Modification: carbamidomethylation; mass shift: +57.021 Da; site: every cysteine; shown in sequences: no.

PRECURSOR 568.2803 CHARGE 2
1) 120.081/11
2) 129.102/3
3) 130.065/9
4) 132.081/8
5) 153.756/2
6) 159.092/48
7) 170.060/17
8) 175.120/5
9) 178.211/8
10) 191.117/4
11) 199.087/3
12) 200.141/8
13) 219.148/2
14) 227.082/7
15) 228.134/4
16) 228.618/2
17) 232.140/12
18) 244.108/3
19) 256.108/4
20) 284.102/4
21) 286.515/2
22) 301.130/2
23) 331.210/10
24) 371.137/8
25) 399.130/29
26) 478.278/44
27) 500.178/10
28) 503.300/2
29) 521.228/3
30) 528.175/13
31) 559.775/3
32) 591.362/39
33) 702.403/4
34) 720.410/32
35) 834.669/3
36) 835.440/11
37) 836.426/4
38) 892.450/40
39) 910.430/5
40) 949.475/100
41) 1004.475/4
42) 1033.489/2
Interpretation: WGGDELFVGR, probability 0.99
Modifications: none | Formula: C52H74N14O15 | Theoretical neutral mass: 1134.5458 Da | Precursor error: +0.2 ppm | Cleavages seen: 9 of 9 | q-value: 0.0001 | Protein: LanC-like protein 3 homolog (LOC113502979, A0A7E5WIP1) | Order not shown by the fragments: none
Ion assignments:
1) 120.081/11 [Imm-F]
2) 129.102/3 [?]
3) 130.065/9 [?]
4) 132.081/8 [?]
5) 153.756/2 [?]
6) 159.092/48 [Imm-W]
7) 170.060/17 [?]
8) 175.120/5 [y1+]
9) 178.211/8 [?]
10) 191.117/4 [?]
11) 199.087/3 [?]
12) 200.141/8 [?]
13) 219.148/2 [?]
14) 227.082/7 [?]
15) 228.134/4 [?]
16) 228.618/2 [?]
17) 232.140/12 [y2+]
18) 244.108/3 [b2+]
19) 256.108/4 [?]
20) 284.102/4 [?]
21) 286.515/2 [?]
22) 301.130/2 [b3+]
23) 331.210/10 [y3+]
24) 371.137/8 [?]
25) 399.130/29 [?]
26) 478.278/44 [y4+]
27) 500.178/10 [?]
28) 503.300/2 [?]
29) 521.228/3 [?]
30) 528.175/13 [?]
31) 559.775/3 [p-NH3++]
32) 591.362/39 [y5+]
33) 702.403/4 [y6-H2O+]
34) 720.410/32 [y6+]
35) 834.669/3 [?]
36) 835.440/11 [y7+]
37) 836.426/4 [?]
38) 892.450/40 [y8+]
39) 910.430/5 [?]
40) 949.475/100 [y9+]
41) 1004.475/4 [?]
42) 1033.489/2 [?]

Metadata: Organisms in this study: Spodoptera frugiperda and Trichoplusia ni. Experimental condition: strain: High Five; material: cells; extract: tryptic peptides, high pH reversed-phase prefractionated; method: MaxQuant Andromeda peak list, HCD FTMS. Cleavage enzyme: trypsin. The software merged each recognised isotope cluster into one peak at charge 1.